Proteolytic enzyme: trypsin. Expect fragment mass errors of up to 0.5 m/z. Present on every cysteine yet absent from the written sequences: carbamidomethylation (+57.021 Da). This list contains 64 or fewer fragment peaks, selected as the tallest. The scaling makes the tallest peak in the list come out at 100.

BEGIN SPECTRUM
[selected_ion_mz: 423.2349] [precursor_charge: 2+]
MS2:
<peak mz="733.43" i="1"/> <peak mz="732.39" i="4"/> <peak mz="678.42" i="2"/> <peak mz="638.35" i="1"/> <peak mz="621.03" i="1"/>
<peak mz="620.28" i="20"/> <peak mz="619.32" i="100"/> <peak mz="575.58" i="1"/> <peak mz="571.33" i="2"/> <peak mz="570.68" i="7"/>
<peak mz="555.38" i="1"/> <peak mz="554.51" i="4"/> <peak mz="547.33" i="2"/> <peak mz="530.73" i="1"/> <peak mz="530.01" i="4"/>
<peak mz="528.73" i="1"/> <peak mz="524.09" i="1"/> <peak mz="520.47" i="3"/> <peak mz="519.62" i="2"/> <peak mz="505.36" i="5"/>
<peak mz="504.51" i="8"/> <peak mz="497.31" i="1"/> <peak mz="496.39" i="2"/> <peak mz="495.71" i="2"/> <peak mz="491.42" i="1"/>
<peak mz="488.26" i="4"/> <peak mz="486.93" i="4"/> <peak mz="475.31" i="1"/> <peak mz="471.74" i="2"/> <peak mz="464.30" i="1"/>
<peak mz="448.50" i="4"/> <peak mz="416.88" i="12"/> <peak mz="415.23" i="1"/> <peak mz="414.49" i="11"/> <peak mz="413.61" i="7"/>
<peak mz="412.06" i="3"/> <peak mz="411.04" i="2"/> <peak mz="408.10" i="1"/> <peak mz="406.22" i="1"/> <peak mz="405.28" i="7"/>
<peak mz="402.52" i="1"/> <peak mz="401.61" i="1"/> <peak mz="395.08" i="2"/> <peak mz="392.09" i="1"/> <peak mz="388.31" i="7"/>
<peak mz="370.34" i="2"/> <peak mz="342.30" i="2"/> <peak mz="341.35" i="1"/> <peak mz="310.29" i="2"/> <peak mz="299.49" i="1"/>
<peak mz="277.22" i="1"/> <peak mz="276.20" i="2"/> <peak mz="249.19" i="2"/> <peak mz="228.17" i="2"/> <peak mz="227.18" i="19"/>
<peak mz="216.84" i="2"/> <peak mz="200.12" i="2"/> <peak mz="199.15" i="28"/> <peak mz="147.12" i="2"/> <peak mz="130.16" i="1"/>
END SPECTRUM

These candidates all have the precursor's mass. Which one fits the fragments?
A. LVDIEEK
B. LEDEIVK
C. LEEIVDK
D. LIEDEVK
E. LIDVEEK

E, namely LIDVEEK.

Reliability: near certain, 99%
Labelled peaks: y1 147.12, y2 276.20, y3 405.28, y5 619.32, y5^2+ 310.29, y6 732.39, b2 227.18, b3 342.30, a2 199.15, parent-H2O^2+ 414.49, y3 isotope 406.22, y5 isotope 620.28, y6 isotope 733.43